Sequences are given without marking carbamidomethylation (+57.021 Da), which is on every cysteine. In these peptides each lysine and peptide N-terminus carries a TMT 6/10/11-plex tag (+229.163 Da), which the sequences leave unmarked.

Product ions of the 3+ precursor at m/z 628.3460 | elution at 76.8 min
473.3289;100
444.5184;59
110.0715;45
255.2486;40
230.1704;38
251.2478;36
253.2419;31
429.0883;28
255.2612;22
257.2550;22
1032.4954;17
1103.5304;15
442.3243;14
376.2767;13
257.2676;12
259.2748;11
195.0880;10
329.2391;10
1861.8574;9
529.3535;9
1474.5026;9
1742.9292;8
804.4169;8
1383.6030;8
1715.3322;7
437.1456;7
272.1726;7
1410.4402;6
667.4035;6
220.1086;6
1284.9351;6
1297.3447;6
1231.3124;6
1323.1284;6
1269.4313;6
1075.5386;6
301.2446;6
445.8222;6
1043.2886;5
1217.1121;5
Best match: VISCDGGGGALGHPK - near certain
Modified residues: only the fixed ones; Formula: C75[13C]8H137N21[15N]2O24S; Bonds covered: 9 of 14; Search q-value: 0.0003; Precursor neutral mass: 1882.016 Da; Order not fixed by the main ion series: C4-D5, G12-H13
Identified fragments:
- 473.3289: y2
- 110.0715: immonium H
- 230.1704: intact tag
- 1032.4954: b9
- 1103.5304: b10
- 442.3243: b2
- 376.2767: y1
- 329.2391: b1
- 529.3535: b3
- 804.4169: b5
- 667.4035: y4
- 1075.5386: a10
- 301.2446: a1

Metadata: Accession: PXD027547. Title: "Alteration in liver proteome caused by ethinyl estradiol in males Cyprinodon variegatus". The material is from Cyprinodon variegatus. Experimental condition: run type: fraction series; material: liver; sex: male; TMT mix: 5 ethinyl estradiol 100 ng/L pools and 5 solvent control (DMSO) pools; time: 7 days exposure. The enzyme used for digestion was trypsin. MS used: LTQ Orbitrap Elite.